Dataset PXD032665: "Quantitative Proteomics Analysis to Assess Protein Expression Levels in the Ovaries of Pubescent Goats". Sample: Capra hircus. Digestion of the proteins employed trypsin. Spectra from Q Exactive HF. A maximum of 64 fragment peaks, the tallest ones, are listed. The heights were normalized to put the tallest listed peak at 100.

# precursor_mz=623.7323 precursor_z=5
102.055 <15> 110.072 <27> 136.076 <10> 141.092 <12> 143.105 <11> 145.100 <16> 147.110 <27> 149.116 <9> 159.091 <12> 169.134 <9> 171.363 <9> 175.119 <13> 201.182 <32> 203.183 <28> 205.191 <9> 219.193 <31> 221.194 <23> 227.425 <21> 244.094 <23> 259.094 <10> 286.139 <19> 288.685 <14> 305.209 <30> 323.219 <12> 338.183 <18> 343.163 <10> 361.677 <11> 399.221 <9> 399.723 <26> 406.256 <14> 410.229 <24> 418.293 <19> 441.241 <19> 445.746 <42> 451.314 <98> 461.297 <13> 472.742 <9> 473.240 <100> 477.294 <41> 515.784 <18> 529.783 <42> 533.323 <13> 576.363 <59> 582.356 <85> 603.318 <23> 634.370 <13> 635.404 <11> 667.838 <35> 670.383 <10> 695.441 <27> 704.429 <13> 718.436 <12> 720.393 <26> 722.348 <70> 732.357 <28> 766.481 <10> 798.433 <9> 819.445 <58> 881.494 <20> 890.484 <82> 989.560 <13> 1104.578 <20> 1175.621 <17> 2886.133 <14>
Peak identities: y1 +R at 175.12; y2 +Y at 338.18; y6 at 722.35; y6^2 at 361.68; y8^2 +LK[+304.2054] at 634.37; y10^2 +GD at 720.39; b1 +[+304.2054]-L at 418.29; b2 +D at 533.32; b3 +H at 670.38; b4 +Q at 798.43; b4^2 at 399.72; b5^2 +M[+15.9949] at 473.24; b6^2 +I at 529.78; b7^2 +F at 603.32; b8^2 +E at 667.84; b9^2 +E at 732.36; int IGD at 286.14; int EVIG at 399.22; int GDLK[+304.2054] at 718.44; E immonium at 102.06; H immonium at 110.07; Y immonium at 136.08; tag ion at 305.21
Proposed sequence: [+304.2054]-LDHQM[+15.9949]IFEEVIGDLK[+304.2054]PGTEYR [99%]
Mods: an iTRAQ 8-plex tag on the N-terminus, oxidation on M5 and an iTRAQ 8-plex tag on K15 | Mass error: -2.1 ppm | Bond coverage: 14 of 20 | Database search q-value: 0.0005
Likely co-fragmented peptide: [+304.2054]-TAVQDAVDALMK[+304.2054] (3+, m/z 624.02): b2 at 477.29; b3 at 576.36; y2 at 582.36; y3 at 695.44; b4 at 704.43; y4 at 766.48; b5 at 819.45; b6 at 890.48; b7 at 989.56; b8 at 1104.58; b9 at 1175.62